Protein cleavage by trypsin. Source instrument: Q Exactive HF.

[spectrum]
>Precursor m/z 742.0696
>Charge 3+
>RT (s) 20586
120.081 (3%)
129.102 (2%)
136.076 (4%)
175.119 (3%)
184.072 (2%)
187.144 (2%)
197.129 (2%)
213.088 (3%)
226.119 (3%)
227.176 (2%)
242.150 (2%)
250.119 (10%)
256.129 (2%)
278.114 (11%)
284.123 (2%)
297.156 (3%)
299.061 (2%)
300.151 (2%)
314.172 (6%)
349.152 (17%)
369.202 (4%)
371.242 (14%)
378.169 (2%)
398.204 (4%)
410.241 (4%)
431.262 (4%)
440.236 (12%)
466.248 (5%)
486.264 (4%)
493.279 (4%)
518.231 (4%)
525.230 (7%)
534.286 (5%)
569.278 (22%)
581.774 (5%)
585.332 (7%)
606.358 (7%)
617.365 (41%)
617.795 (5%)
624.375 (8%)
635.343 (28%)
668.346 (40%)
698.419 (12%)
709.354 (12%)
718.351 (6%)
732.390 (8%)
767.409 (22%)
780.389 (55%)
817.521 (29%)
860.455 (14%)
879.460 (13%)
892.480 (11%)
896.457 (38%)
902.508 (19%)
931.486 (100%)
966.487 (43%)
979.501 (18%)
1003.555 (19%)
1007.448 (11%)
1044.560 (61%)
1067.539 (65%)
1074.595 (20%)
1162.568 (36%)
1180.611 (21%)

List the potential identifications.
KEYLTPQAILTSVADYVANK
Estimated probability: 99%

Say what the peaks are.
129.10 is y(1)-H2O, 136.08 is imm. Y, 226.12 is internal-PQ, 227.18 is internal-IL, 297.16 is internal-PQA, 378.17 is internal-DYV, 398.20 is internal-TPQA, 410.24 is internal-PQAI, 431.26 is y(4), 440.24 is y(8)^2, 466.25 is b(8)^2, 534.29 is b(4), 624.38 is internal-PQAILT, 635.34 is b(5), 709.35 is y(6), 732.39 is b(6), 780.39 is y(7), 860.46 is b(7), 879.46 is y(8), 902.51 is y(17)^2, 931.49 is b(8), 966.49 is y(9), 1044.56 is b(9), 1067.54 is y(10), 1180.61 is y(11)
Likely interfering peptide: NYAPDLDEDGAVHLAVGALM(+15.99)EVVEAGHR [z=4] - 175.12 is y(1), 278.11 is b(2), 349.15 is b(3), 369.20 is y(3), 569.28 is y(5), 668.35 is y(6), 896.46 is y(8)